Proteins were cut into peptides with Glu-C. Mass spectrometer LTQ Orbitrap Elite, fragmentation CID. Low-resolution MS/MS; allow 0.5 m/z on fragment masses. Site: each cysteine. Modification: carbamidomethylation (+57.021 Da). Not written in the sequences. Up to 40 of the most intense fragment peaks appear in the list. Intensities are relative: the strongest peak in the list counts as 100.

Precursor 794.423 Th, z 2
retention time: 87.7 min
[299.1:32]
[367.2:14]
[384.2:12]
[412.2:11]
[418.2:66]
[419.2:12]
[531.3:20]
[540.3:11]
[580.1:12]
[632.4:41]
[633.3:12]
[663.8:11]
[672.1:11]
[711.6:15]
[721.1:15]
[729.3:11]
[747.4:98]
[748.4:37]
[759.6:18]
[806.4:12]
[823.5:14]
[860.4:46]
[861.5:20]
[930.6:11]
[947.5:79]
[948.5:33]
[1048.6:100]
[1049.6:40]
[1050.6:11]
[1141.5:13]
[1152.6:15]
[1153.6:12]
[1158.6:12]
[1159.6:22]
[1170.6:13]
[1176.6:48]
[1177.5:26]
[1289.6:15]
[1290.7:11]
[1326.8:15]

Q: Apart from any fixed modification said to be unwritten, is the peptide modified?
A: Negative.

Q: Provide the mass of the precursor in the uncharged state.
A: Applying (m/z − 1.00728) × 2 yields 1586.831 Da.

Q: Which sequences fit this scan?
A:
1) LNALQTSIDTIRNE [99%]

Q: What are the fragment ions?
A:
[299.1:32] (b3)
[367.2:14] (?)
[384.2:12] (a4)
[412.2:11] (b4)
[418.2:66] (y3)
[419.2:12] (y3 isotope)
[531.3:20] (y4)
[540.3:11] (b5)
[580.1:12] (?)
[632.4:41] (y5)
[633.3:12] (y5 isotope)
[663.8:11] (?)
[672.1:11] (y12-18^2)
[711.6:15] (?)
[721.1:15] (b13^2)
[729.3:11] (?)
[747.4:98] (y6)
[748.4:37] (y6 isotope)
[759.6:18] (?)
[806.4:12] (?)
[823.5:14] (b8-18)
[860.4:46] (y7)
[861.5:20] (y7 isotope)
[930.6:11] (?)
[947.5:79] (y8)
[948.5:33] (y8 isotope)
[1048.6:100] (y9)
[1049.6:40] (y9 isotope)
[1050.6:11] (?)
[1141.5:13] (?)
[1152.6:15] (b11-18)
[1153.6:12] (?)
[1158.6:12] (y10-18)
[1159.6:22] (y10-17)
[1170.6:13] (b11)
[1176.6:48] (y10)
[1177.5:26] (y10 isotope)
[1289.6:15] (y11)
[1290.7:11] (y11 isotope)
[1326.8:15] (b12)

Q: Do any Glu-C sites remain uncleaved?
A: There are none.

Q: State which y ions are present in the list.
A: y3, y4, y5, y6, y7, y8, y9, y10 and y11.

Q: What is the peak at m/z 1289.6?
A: Identity of m/z 1289.6: y11 - the last 11 residues (LQTSIDTIRNE), charge 1+.

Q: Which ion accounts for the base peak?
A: The peak at m/z 1048.6 is y9: the last 9 residues (TSIDTIRNE), charge 1+.